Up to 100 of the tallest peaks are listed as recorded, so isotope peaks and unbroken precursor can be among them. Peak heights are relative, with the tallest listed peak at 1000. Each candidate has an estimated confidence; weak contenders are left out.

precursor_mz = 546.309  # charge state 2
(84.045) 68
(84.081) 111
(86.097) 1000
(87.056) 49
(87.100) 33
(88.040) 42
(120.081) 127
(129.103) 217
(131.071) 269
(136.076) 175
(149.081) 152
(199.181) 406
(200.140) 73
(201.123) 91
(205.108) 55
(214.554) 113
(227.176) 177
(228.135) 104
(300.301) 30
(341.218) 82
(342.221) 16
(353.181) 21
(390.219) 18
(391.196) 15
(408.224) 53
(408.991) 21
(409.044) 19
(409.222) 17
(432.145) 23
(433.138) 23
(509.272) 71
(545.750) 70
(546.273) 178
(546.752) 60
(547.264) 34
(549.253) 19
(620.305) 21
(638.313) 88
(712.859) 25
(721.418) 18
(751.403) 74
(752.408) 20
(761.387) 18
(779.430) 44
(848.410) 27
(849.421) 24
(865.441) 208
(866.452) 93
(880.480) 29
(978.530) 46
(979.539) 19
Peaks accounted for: immonium E-H2O 84.045, immonium K-NH3 84.081, immonium L/I 86.097, immonium N 87.056, immonium L/I iso1 87.100, immonium F 120.081, y(1)-H2O 129.103, a(2) 199.181, int LN-CO 200.140, b(2) 227.176, int LN 228.135, b(3) 341.218, b(3) iso1 342.221, y(3)-NH3 391.196, y(3) 408.224, y(4) 509.272, y(5)-H2O 620.305, y(5) 638.313, y(6) 751.403, y(6) iso1 752.408, y(7)-NH3 848.410, y(7)-NH3 iso1 849.421, y(7) 865.441, y(8) 978.530, y(8) iso1 979.539
Proposed sequence: ILNIETNFK
Conf.: very high
Mods: none
Formula: C50H82N12O15
Theoretical neutral mass: 1090.6023 Da
Cleavages seen: 6 of 8
Protein's organism: Plasmodium falciparum
Precursor neutral mass: 1090.603 Da
Stretches of unproven order: N7-K9

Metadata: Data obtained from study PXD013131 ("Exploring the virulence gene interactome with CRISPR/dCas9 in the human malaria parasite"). Derived from Plasmodium falciparum 3D7. Proteins were cut into peptides with trypsin. Instrument and fragmentation method: Q Exactive HF-X, HCD.